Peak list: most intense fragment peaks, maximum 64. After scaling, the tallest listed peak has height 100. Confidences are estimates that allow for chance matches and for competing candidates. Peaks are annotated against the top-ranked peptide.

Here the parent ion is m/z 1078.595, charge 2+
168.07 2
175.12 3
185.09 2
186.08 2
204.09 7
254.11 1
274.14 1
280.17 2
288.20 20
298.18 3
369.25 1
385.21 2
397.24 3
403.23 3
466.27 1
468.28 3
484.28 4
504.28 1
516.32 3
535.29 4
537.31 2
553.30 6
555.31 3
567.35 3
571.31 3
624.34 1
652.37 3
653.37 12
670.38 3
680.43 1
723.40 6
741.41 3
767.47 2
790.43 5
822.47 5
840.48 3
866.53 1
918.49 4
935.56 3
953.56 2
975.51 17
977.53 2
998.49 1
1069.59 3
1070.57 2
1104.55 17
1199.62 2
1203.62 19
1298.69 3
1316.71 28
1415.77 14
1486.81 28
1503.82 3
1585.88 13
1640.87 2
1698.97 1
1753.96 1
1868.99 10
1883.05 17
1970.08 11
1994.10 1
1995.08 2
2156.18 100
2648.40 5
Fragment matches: y1 +R 175.12; y2 +L 288.20; y3 +D 403.23; y4 +L 516.32; y5 +H 653.37; y6 +H 790.43; y8 +GA 918.49; y9 +G 975.51; y10 +E 1104.55; y11 +V 1203.62; y12 +L 1316.71; y13 +V 1415.77; y14 +A 1486.81; y15 +V 1585.88; y16 +L 1698.97; y18 +PS 1883.05; y19 +S 1970.08; b3 +SVS 274.14; b6 +PSL 571.31; b7 +V 670.38; b8 +A 741.41; b9 +V 840.48; b10 +L 953.56; b16 1503.82; b17 +H 1640.87; b18 +L 1753.96; b19 +D 1868.99; y12-H2O 1298.69; b6-H2O 553.30; b7-H2O 652.37; b8-H2O 723.40; b9-H2O 822.47; b10-H2O 935.56; parent-H2O^2 1069.59; parent 2156.18; internal SP 185.09; internal PSL-H2O 280.17; internal PSL 298.18; internal SPSL 385.21; internal PSLV 397.24; internal PSLVA 468.28; internal PSLVAV 567.35
Proposed peptide: SVSPSLVAVLVEGGAHHLDLR [almost certain]
PTMs: none
Intensity explained: 89%
Bonds covered: 17 of 20
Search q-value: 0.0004
From protein: Dipeptidyl peptidase 2 (NEMVEDRAFT_v1g84126, A7RK54)
Location: 400-420
Observed mass: 2155.175 Da

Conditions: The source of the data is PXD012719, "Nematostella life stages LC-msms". The material is from Nematostella vectensis. The protein sample was treated with trypsin for digestion. Acquired on Q Exactive. Fragment m/z values are singly charged equivalents where a charge could be assigned, and as recorded otherwise.